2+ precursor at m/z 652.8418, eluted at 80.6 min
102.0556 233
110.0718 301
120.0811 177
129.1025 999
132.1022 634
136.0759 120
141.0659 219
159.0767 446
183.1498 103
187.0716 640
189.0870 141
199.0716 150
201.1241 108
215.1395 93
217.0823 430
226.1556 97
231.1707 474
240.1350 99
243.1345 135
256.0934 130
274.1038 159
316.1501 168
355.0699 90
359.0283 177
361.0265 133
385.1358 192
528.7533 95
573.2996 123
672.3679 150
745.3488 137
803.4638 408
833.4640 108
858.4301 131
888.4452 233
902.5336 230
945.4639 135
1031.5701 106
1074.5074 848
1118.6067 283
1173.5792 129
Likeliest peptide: GESEVSRISEVL
Certainty: 99%
Modifications: none
Calculated monoisotopic mass: 1303.6620 Da
Mass error: +5.4 ppm
Explained intensity: 66%
Cleavages seen: 9 of 11
Measured neutral mass: 1303.669 Da
Stretches of unproven order: G1-E2, S6-R7
Labelled peaks:
132.1022: y1 +L
231.1707: y2 +V
803.4638: y7
902.5336: y8 +V
1031.5701: y9 +E
1118.6067: y10 +S
187.0716: b2 +GE
274.1038: b3 +S
745.3488: b7
858.4301: b8 +I
945.4639: b9 +S
1074.5074: b10 +E
1173.5792: b11 +V
256.0934: b3-H2O
385.1358: b4-H2O
528.7533: b10-H2O++
159.0767: a2
189.0870: ES-CO internal
199.0716: ES-H2O internal
201.1241: IS internal
217.0823: ES internal
316.1501: SEV internal
102.0556: Imm-E

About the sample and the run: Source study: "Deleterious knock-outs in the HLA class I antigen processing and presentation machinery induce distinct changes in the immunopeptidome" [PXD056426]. The sample derives from Homo sapiens. Sample conditions: strain: HAP1; material: cultured cells; extract: HLA class I immunopeptides (W6/32 immunoprecipitation). Undigested sample; no protease applied. Peptides were fragmented with HCD and the spectra were recorded on Q Exactive HF.